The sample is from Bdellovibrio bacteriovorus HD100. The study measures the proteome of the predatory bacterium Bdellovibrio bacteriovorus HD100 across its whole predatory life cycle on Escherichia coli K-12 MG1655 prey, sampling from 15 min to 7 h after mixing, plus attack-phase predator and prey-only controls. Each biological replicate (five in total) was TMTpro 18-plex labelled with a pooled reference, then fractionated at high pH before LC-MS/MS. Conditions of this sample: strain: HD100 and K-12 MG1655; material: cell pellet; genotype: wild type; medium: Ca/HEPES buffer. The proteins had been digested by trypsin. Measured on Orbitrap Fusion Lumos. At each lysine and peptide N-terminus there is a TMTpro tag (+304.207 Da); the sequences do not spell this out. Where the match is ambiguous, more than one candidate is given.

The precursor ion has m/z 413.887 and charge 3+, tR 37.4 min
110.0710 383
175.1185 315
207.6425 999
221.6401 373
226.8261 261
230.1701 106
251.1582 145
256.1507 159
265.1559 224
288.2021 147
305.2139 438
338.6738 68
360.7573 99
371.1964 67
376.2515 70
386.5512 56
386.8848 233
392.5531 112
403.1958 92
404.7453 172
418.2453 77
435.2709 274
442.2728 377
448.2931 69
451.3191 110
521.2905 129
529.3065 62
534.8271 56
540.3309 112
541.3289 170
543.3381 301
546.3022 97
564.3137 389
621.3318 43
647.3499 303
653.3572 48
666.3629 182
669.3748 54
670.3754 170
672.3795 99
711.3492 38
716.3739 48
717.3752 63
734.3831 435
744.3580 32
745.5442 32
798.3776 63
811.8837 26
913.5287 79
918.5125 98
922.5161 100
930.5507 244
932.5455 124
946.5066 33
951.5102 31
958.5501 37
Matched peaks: 175.12 is y1; 288.20 is y2; 435.27 is y3; 564.31 is y4; 711.35 is y5; 798.38 is y6; 442.27 is b1; 221.64 is b1(2+); 529.31 is b2; 265.16 is b2(2+); 338.67 is b3(2+); 403.20 is b4(2+); 418.25 is y3-NH3; 546.30 is y4-H2O; 647.35 is y5-CH4SO; 734.38 is y6-CH4SO; 256.15 is b2-H2O(2+); 392.55 is p-CH4SO(3+); 110.07 is immonium H; 305.21 is intact tag
Proposed sequence: HSM[+15.9949]EFLR - 99%
Modified residues: oxidation on M3; Elemental formula: C48[13C]7H87N13[15N]2O15S; Monoisotopic mass: 1238.6402 Da; Cleavages seen: 6 of 6; Protein: Asparagine--tRNA ligase (asnS, Q6MP15); Position in protein: 164-170; Species: Bdellovibrio bacteriovorus; Neutral mass: 1238.639 Da; Order taken from the database: none